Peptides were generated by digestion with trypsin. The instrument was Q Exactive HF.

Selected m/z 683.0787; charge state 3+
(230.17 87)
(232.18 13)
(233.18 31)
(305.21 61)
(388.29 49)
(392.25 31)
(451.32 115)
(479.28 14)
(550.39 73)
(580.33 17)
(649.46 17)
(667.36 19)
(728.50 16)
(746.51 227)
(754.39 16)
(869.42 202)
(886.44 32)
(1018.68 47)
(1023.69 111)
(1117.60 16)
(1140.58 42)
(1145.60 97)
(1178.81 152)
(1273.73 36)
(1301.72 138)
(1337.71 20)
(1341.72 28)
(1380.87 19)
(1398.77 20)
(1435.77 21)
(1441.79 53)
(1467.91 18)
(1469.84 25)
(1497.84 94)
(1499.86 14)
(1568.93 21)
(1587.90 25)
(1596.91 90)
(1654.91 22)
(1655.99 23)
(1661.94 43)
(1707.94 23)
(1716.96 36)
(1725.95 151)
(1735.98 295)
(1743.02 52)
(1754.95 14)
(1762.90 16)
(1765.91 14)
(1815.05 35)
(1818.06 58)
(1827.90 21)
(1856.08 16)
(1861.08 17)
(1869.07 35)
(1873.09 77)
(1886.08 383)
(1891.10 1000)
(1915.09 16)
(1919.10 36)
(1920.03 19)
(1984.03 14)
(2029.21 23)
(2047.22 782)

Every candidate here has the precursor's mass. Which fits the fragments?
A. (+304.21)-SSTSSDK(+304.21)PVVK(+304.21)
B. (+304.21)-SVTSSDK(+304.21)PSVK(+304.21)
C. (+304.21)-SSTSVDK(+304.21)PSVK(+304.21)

Best fit: A
How many b and y ions does each candidate match? 18 for A, 6 for B and 12 for C.

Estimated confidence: 99%
Fragment matches: 451.32 y_1 | 550.39 y_2 | 649.46 y_3 | 746.51 y_4 | 1178.81 y_5 | 1380.87 y_7 | 1467.91 y_8 | 1655.99 y_10 | 392.25 b_1 | 479.28 b_2 | 580.33 b_3 | 667.36 b_4 | 754.39 b_5 | 869.42 b_6 | 1301.72 b_7 | 1398.77 b_8 | 1497.84 b_9 | 1596.91 b_10 | 728.50 y_4-H2O | 1273.73 a_7 | 1469.84 a_9 | 2047.22 precursor | 305.21 cleaved tag